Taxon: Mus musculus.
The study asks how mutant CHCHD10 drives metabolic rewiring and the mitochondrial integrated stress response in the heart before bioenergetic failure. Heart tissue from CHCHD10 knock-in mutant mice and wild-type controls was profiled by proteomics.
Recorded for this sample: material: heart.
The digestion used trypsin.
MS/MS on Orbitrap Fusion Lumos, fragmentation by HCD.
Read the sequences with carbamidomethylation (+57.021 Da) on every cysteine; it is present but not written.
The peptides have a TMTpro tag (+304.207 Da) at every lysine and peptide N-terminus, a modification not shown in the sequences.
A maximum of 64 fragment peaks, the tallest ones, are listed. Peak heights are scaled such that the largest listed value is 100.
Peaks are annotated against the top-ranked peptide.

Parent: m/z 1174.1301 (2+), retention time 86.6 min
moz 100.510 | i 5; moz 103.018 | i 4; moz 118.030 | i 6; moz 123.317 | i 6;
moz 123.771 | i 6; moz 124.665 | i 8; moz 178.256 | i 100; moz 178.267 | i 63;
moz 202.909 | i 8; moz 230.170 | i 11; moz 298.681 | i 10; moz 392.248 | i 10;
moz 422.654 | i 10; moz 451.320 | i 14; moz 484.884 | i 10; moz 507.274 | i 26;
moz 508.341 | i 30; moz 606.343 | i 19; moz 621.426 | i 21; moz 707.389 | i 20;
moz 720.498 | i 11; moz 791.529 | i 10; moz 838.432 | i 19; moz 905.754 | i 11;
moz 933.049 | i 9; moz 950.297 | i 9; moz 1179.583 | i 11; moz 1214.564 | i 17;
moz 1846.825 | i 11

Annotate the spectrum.
451.320 [y1], 508.341 [y2], 621.426 [y3], 720.498 [y4], 791.529 [y5], 392.248 [b1], 507.274 [b2], 606.343 [b3], 707.389 [b4], 838.432 [b5], 1214.564 [b8]

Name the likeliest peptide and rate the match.
* SDVTMNFDVENAVLGK: 99%

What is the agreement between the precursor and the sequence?
From the calculated m/z, 1174.1266, an error of +3.0 ppm follows.